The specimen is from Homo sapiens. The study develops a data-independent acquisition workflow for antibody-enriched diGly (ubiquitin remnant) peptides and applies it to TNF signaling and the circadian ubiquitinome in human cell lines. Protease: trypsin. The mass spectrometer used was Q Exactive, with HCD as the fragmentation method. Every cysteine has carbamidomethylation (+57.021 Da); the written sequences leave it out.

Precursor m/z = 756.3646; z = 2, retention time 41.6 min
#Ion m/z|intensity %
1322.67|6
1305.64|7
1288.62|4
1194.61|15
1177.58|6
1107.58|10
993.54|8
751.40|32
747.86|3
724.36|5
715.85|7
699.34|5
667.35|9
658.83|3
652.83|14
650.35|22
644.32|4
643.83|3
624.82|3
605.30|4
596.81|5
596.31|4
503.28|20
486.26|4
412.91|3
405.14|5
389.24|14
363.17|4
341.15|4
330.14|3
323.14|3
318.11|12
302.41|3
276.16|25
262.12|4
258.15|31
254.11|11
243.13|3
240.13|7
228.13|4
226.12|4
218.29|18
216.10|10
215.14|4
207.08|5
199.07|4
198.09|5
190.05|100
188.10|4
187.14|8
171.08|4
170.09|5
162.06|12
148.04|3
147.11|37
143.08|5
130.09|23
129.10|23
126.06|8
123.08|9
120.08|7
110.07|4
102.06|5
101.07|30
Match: [+42.0106]-M[+15.9949]QSNK[+114.0429]TFNLEK - very strong, 99%
Calculated monoisotopic mass: 1510.7086 Da
Bond coverage: 10 of 10
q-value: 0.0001
Precursor neutral mass: 1510.715 Da
Order not fixed by the main ion series: none
Fragment ions:
- 101.07: imm. Q
- 102.06: imm. E
- 120.08: imm. F
- 129.10: y1-H2O
- 130.09: y1-NH3
- 147.11: y1
- 162.06: a1
- 188.10: QS-CO internal
- 190.05: b1
- 198.09: QS-H2O internal
- 215.14: LE-CO internal
- 216.10: QS internal
- 228.13: NL internal
- 243.13: LE internal
- 254.11: b2-CH4SO
- 258.15: y2-H2O
- 262.12: FN internal
- 276.16: y2
- 318.11: b2
- 330.14: QSN internal
- 341.15: b3-CH4SO
- 363.17: TFN internal
- 389.24: y3
- 405.14: b3
- 486.26: y4-NH3
- 503.28: y4
- 650.35: y5
- 652.83: y10-H2O²⁺
- 724.36: parent-CH4SO²⁺
- 751.40: y6
- 993.54: y7
- 1107.58: y8
- 1177.58: y9-NH3
- 1194.61: y9
- 1305.64: y10-NH3
- 1322.67: y10